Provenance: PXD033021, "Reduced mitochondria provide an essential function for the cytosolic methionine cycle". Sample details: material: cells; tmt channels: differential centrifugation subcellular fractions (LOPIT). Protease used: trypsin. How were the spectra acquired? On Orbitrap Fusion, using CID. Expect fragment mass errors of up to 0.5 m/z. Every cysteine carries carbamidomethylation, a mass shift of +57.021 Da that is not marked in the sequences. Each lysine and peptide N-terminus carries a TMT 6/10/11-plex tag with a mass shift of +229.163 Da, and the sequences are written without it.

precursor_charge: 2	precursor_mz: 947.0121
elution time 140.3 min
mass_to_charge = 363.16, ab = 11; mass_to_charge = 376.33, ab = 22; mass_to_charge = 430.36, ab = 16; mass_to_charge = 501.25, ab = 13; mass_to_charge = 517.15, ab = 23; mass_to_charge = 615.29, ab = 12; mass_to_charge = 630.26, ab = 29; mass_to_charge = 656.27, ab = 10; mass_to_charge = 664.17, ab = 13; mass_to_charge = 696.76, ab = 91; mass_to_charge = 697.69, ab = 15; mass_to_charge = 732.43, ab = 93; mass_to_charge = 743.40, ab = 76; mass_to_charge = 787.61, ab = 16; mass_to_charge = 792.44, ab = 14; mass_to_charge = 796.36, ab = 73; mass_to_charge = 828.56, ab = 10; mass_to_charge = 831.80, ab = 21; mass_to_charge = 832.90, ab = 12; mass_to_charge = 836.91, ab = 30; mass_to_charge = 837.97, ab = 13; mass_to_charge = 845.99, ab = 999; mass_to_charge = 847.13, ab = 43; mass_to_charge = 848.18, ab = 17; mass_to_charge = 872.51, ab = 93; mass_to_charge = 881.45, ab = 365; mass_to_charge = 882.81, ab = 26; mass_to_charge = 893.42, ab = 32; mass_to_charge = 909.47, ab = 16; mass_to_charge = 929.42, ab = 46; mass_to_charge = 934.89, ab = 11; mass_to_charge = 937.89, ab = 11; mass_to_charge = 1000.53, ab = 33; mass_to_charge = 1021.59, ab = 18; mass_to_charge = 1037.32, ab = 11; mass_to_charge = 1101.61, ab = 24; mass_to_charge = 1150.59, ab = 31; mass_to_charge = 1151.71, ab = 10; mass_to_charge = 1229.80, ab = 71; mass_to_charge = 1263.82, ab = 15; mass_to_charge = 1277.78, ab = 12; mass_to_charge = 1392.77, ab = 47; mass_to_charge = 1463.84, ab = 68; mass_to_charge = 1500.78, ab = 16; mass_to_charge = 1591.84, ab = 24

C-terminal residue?
Leucine or isoleucine, symbol L/I.

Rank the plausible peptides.
SAELLEQTQYAQVAL, probability 0.99

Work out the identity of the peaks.
y8: 893.42
y10: 1150.59
b3: 517.15
b4: 630.26
b5: 743.40
b6: 872.51
b7: 1000.53
b8: 1101.61
b9: 1229.80
b10: 1392.77
b11: 1463.84
b11²⁺: 732.43
b12: 1591.84
y10 iso1: 1151.71

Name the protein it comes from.
Narbonolide/10-deoxymethynolide synthase PikA1 (PAPYR_8948, A0ABQ8U9J5), residues 1584 to 1598.